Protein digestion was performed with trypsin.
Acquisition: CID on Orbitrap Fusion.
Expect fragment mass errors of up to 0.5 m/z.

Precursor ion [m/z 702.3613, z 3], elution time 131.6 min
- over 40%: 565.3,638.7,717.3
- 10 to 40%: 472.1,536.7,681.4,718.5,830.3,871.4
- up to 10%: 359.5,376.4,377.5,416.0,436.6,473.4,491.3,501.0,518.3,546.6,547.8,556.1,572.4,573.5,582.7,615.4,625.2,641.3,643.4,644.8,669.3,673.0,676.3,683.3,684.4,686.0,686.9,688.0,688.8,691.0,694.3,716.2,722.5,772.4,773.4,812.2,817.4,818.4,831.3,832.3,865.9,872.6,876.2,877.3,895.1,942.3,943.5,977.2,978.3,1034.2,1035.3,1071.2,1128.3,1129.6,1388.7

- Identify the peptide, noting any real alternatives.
  (+229.16)-NEVSLVAEGFLPEDGSGR
Reliability: 0.99
Other contenders: nothing close

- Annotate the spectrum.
  638.7 -> b10++ | 717.3 -> y7 | 565.3 -> b9++ | 718.5 -> y7 isotope | 830.3 -> y8 | 536.7 -> b8++ | 472.1 -> b7++ | 871.4 -> b6 | 436.6 -> b6++ | 572.4 -> b3 | 772.4 -> b5 | 831.3 -> y8 isotope | 812.2 -> y8-H2O | 491.3 -> y5 | 773.4 -> b5 isotope | 641.3 -> b4-H2O | 573.5 -> b3 isotope | 1388.7 -> b11